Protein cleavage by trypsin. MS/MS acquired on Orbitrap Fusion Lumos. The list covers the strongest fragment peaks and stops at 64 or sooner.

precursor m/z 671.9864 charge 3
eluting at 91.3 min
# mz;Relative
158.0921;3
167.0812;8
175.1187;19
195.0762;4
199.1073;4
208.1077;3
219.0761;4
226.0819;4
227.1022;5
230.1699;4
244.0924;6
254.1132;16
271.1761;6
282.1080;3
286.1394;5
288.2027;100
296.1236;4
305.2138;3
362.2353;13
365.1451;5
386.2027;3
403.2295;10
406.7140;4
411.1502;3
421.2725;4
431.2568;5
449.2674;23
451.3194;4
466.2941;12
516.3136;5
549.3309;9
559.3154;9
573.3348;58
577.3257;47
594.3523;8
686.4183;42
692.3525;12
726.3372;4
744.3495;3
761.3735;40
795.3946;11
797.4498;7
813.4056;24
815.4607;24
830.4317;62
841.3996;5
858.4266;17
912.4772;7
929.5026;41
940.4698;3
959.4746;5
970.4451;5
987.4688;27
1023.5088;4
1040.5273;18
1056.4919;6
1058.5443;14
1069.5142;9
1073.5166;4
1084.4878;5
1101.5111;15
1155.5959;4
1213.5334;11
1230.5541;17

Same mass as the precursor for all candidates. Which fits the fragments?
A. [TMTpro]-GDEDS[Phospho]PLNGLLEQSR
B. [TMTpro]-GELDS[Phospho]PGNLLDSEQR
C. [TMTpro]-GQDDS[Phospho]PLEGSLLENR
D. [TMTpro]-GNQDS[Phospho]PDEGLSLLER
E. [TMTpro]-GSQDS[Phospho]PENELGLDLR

Option: E; peptide: [TMTpro]-GSQDS[Phospho]PENELGLDLR. Matched b and y ions: 2 for A, 2 for B, 2 for C, 2 for D and 14 for E.

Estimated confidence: confident, 99%
Matched peaks: y(2) 288.2027, y(5) 573.3348, b(3) 577.3257, y(6) 686.4183, y(8) 929.5026, b(5)-H3PO4 761.3735, b(7)-H3PO4 987.4688, y(7) 815.4607, b(2) 449.2674, y(1) 175.1187, y(9)-H2O 1040.5273, b(6)-H3PO4 858.4266, b(9)-H3PO4 1230.5541, b(8)-H3PO4 1101.5111, y(9) 1058.5443, b(1) 362.2353, b(4) 692.3525, y(3) 403.2295, a(3) 549.3309, b(3)-H2O 559.3154, y(8)-NH3 912.4772, y(7)-H2O 797.4498, int QD 244.0924, y(2)-NH3 271.1761, b(2)-H2O 431.2568, int PE 227.1022, int GLD 286.1394, y(4) 516.3136, int PE-CO 199.1073, a(2) 421.2725, y(10) 1155.5959, y(1)-NH3 158.0921, whole tag 305.2138, y(3)-NH3 386.2027